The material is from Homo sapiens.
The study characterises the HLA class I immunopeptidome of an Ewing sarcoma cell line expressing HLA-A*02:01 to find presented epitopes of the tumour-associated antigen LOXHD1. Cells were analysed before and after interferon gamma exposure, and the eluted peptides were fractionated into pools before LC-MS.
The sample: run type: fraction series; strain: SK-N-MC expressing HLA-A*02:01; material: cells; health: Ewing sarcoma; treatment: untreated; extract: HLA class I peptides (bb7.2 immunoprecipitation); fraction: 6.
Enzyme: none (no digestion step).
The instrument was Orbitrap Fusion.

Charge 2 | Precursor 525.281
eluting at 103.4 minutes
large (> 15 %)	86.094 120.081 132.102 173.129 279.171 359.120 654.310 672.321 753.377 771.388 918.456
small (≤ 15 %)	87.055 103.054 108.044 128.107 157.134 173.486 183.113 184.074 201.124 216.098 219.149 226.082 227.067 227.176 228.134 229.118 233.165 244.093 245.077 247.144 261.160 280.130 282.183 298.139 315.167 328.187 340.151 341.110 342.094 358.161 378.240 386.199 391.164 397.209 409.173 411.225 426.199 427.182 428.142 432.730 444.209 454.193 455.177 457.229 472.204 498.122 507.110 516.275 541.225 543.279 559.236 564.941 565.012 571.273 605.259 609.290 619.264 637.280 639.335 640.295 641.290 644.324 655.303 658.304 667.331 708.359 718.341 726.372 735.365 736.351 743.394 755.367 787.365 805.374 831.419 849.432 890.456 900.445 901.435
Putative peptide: SINEDLVFL (confidence 99%)
Mods: none | Monoisotopic mass: 1048.5441 Da | Explained intensity: 87%
Annotated peaks: L/I immonium at 86.094 | N immonium at 87.055 | F immonium at 120.081 | y1 at 132.102 | a2 at 173.129 | b2-H2O at 183.113 | b2 at 201.124 | int(NE-CO) at 216.098 | int(VF-CO) at 219.149 | int(NE-H2O) at 226.082 | int(ED-H2O) at 227.067 | int(IN) at 228.134 | int(DL) at 229.118 | int(NE) at 244.093 | int(ED) at 245.077 | int(VF) at 247.144 | y2-H2O at 261.160 | y2 at 279.171 | b3-NH3 at 298.139 | b3 at 315.167 | int(DLV) at 328.187 | int(EDL-H2O) at 340.151 | int(NED-H2O) at 341.110 | int(EDL) at 358.161 | int(NED) at 359.120 | y3 at 378.240 | b4-H2O at 426.199 | b4-NH3 at 427.182 | b4 at 444.209 | int(EDLV) at 457.229 | int(INED) at 472.204 | parent-H2O 2+ at 516.275 | b5-H2O at 541.225 | b5 at 559.236 | a6 at 644.324 | b6-H2O at 654.310 | b6 at 672.321 | a7 at 743.394 | b7-H2O at 753.377 | b7 at 771.388 | y7-H2O at 831.419 | y7 at 849.432 | b8-H2O at 900.445 | b8-NH3 at 901.435 | b8 at 918.456